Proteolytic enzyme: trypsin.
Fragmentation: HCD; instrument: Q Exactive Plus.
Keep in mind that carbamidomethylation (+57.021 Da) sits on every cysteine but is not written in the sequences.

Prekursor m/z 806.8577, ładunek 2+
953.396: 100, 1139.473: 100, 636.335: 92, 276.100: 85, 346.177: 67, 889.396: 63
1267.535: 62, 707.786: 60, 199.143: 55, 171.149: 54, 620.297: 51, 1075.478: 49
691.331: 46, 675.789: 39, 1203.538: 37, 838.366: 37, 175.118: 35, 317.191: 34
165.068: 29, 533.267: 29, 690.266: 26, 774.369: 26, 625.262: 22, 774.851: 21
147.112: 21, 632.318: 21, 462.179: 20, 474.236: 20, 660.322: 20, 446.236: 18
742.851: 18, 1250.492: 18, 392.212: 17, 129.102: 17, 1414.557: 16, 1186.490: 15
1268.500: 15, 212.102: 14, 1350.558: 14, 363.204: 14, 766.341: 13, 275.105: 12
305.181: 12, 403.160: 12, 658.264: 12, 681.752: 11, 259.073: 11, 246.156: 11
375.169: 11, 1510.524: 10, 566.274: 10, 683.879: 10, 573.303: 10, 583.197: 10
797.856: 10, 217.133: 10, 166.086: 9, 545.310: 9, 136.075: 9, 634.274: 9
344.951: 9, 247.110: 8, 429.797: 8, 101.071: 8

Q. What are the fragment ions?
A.
- 101.071: imm. Q
- 171.149: a2
- 175.118: y1
- 199.143: b2
- 246.156: y2
- 247.110: int VM(+15.99)
- 276.100: int M(+15.99)Q
- 317.191: y3
- 346.177: b3
- 375.169: int VM(+15.99)Q
- 446.236: y4
- 462.179: int M(+15.99)QW
- 474.236: b4
- 533.267: y5
- 620.297: y6
- 625.262: y11-H2O²⁺
- 632.318: a5
- 634.274: y11²⁺
- 660.322: b5
- 675.789: y12-CH4SO²⁺
- 691.331: y7
- 707.786: y12²⁺
- 774.369: y8-CH4SO
- 774.851: parent-CH4SO²⁺
- 797.856: parent-H2O²⁺
- 838.366: y8
- 889.396: y9-CH4SO
- 953.396: y9
- 1075.478: y10-CH4SO
- 1139.473: y10
- 1203.538: y11-CH4SO
- 1250.492: y11-NH3
- 1267.535: y11
- 1414.557: y12

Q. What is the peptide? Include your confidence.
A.
#1 VVM(+15.99)QWDM(+15.99)ASSEAAR | 99%

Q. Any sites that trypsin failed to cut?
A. Missed sites: 0.